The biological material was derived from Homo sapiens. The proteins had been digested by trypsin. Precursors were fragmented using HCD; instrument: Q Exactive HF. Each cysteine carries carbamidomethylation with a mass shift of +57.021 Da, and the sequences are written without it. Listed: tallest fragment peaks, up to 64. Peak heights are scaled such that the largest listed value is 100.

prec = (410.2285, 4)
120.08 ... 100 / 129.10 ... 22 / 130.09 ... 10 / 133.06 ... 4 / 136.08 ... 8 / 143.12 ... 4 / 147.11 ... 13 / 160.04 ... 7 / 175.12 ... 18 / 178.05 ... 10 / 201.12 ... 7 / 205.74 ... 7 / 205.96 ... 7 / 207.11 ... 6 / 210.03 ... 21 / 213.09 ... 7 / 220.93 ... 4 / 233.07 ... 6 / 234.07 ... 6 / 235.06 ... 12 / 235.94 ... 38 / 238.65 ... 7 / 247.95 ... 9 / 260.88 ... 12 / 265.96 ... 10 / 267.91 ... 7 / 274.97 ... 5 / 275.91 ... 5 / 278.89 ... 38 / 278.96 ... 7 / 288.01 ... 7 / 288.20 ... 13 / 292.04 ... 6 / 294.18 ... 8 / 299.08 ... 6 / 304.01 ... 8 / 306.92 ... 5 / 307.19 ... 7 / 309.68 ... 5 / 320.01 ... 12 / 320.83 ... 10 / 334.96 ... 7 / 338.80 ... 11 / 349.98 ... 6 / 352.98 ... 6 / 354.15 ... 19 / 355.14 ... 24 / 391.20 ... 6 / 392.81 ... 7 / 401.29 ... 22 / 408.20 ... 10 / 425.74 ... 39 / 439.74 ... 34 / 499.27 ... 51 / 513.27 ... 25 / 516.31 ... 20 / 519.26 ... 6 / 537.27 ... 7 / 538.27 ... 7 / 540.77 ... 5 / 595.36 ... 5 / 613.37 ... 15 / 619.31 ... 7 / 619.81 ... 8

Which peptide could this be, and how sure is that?
1. RSFARPYFPDLLR | 99%

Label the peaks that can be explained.
immonium F = 120.08; immonium Y = 136.08; y1 = 175.12; y2 = 288.20; y5++ = 307.19; b5++ = 309.68; y3 = 401.29; b7++ = 439.74; b8++ = 513.27; y4 = 516.31; y5-H2O = 595.36; y5 = 613.37; b10++ = 619.31; b10++ isotope = 619.81

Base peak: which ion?
Ion: immonium F. m/z: 120.08. Corresponds to the immonium ion of phenylalanine.

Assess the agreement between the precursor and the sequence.
The expected m/z is 410.2282, making the error +0.7 ppm.

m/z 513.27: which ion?
m/z 513.27 is identified as b8++, representing the first 8 residues (RSFARPYF), charge 2+.

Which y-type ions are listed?
y1, y2, y3, y4 and y5.